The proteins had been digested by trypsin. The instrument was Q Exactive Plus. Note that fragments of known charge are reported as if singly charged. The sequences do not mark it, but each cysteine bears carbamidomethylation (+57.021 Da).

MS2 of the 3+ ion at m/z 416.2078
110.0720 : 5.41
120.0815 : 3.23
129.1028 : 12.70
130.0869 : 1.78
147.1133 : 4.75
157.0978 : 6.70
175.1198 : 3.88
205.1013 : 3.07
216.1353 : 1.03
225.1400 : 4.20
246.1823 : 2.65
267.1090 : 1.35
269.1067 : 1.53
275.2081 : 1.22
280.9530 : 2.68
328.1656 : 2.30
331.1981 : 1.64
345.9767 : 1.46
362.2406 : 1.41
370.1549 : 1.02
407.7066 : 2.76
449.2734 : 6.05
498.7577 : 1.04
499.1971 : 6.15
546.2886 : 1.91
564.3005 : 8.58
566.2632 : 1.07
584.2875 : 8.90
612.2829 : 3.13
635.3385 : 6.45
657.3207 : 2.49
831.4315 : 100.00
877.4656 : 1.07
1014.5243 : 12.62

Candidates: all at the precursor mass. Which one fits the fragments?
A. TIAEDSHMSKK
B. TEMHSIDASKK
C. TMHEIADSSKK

C: TMHEIADSSKK.

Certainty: very high, 99%
Matched peaks:
y1 +K 147.1133
y2 +K 275.2081
y3 +S 362.2406
y4 +S 449.2734
y4++ 225.1400
y5 +D 564.3005
y6 +A 635.3385
y8 +EI 877.4656
y9 +H 1014.5243
b3 +TMH 370.1549
b4 +E 499.1971
b5 +I 612.2829
y1-H2O 129.1028
y1-NH3 130.0869
y4-H2O++ 216.1353
y5-H2O 546.2886
y9-H2O++ 498.7577
a2 205.1013
a5 584.2875
imm(H) 110.0720